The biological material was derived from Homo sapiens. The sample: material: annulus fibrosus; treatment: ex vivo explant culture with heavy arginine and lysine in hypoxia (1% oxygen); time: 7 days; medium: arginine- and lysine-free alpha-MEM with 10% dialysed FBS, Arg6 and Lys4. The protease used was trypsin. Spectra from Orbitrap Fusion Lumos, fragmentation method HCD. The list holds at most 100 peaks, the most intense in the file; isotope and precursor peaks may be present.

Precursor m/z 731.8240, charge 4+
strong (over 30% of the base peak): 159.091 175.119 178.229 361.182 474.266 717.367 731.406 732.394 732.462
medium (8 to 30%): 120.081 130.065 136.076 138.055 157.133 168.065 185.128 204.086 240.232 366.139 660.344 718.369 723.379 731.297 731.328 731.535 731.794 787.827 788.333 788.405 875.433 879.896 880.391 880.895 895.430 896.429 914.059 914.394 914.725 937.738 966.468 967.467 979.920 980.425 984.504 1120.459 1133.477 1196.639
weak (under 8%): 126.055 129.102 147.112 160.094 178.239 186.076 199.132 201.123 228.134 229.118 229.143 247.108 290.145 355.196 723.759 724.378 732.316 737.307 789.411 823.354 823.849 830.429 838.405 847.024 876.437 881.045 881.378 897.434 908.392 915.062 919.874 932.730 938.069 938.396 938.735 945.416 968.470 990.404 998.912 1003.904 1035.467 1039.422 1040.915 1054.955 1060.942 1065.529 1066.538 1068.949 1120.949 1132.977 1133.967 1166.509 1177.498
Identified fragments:
175.119	y1
290.145	y2
361.182	y3
474.266	y4
660.344	y5
717.367	y6
788.405	y7
875.433	y8
1035.467	y9
1166.509	y10
1120.459	y19^2
185.128	b2
157.133	a2
136.076	immonium Y
159.091	immonium W
160.094	immonium W M+1
718.369	y6 M+1
789.411	y7 M+1
876.437	y8 M+1
Shortlist:
#1 LATTGQLYLAWQAGMDMC[Carbamidomethyl]SAGWLADR + a calcium ion in place of two protons (+37.947 Da) (site open) [good]
From protein: Aggrecan core protein (ACAN, P16112)
Location: 280-305
Measured neutral mass: 2923.267 Da